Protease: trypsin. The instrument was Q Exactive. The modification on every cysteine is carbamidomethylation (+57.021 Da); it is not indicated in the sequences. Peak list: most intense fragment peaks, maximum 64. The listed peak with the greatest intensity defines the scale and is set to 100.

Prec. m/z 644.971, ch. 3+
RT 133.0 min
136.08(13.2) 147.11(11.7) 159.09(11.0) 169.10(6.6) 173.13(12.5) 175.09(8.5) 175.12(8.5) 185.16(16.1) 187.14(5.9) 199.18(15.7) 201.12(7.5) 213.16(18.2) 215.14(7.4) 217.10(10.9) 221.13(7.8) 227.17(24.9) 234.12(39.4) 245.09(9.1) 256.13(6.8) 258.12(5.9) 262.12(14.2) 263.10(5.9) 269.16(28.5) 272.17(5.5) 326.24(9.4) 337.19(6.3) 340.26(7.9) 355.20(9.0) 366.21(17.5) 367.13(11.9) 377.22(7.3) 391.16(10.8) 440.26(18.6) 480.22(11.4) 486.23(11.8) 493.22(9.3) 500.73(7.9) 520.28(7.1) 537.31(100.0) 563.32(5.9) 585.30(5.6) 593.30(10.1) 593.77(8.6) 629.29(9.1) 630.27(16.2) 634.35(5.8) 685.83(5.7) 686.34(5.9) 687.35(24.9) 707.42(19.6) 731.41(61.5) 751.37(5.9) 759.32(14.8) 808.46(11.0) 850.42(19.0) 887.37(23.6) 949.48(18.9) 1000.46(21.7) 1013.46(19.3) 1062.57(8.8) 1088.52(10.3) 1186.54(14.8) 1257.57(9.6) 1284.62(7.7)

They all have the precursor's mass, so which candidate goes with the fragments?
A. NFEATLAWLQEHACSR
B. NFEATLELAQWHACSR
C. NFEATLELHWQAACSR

NFEATLAWLQEHACSR (A). b and y ions with a match: 14 for A, 8 for B and 7 for C.

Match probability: 0.99
Fragment assignments:
| m/z | ion |
|---|---|
| 159.09 | W immonium |
| 175.12 | y1 |
| 234.12 | a2 |
| 245.09 | b2-NH3 |
| 262.12 | b2 |
| 391.16 | b3 |
| 493.22 | y4 |
| 500.73 | y8++ |
| 593.77 | y9++ |
| 629.29 | y10++ |
| 630.27 | y5 |
| 685.83 | y11++ |
| 686.34 | y11++ 13C |
| 759.32 | y6 |
| 887.37 | y7 |
| 1000.46 | y8 |
| 1186.54 | y9 |
| 1257.57 | y10 |
Likely co-fragmented peptide: DNHLLGTFDLTGIPPAPR, 3+, precursor 645.34. Ions: y2 272.17, b3 367.13, y4 440.26, b4 480.22, y5 537.31, b5 593.30, y7 707.42, b7 751.37, y8 808.46, b9 1013.46, b12 1284.62